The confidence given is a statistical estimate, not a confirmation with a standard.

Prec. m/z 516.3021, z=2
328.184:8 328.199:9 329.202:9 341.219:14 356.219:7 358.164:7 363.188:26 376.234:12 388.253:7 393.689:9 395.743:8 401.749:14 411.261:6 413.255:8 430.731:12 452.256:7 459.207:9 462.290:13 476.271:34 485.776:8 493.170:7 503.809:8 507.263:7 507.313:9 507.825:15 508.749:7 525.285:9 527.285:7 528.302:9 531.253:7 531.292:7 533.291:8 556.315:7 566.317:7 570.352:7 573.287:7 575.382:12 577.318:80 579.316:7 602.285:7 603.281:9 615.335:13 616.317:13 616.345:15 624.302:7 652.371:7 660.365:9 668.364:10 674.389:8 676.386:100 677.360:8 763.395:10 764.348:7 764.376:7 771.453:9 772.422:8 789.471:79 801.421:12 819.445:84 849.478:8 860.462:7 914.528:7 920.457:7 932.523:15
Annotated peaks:
819.445 y7
932.523 y8
462.290 y4
801.421 y7-H2O
575.382 y5
328.184 b3
914.528 y8-H2O
Best candidate: VLDELTLTK
Match probability: 80%
Precursor neutral mass: 1030.590 Da

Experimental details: Organism of origin: Phocaeicola dorei CL02T00C15. Sample conditions: strain: CL02T00C15; medium: SAB+ broth. Proteins were proteolysed with trypsin. Which instrument? timsTOF Pro.